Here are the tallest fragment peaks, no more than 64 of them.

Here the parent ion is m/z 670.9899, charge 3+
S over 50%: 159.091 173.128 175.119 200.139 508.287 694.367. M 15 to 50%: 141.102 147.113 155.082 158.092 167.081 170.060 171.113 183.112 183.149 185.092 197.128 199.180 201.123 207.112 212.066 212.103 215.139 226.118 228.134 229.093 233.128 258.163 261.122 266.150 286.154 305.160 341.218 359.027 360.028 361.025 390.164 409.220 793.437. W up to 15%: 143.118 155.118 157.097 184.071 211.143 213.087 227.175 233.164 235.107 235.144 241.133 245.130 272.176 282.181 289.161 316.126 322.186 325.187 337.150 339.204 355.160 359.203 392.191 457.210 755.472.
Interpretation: NNSPYEIEN(deam)GVVWVSFR [confident]
Elemental formula: C91H131N23O29
Calculated monoisotopic mass: 2009.9483 Da
Share of listed intensity explained: 34%
Bonds covered: 8 of 16
Explained peaks:
* 175.119 = y1
* 159.091 = immonium W
* 694.367 = y5
* 508.287 = y4
* 390.164 = int PYE
* 793.437 = y6
* 229.093 = b2
* 158.092 = y1-NH3
* 212.066 = b2-NH3
* 409.220 = y3
* 305.160 = y2-NH3
* 392.191 = y3-NH3
* 322.186 = y2
* 316.126 = b3

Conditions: The biological material was derived from Homo sapiens. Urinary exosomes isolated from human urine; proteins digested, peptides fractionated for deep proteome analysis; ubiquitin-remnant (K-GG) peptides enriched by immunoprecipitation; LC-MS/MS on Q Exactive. Digested with trypsin. These are HCD spectra.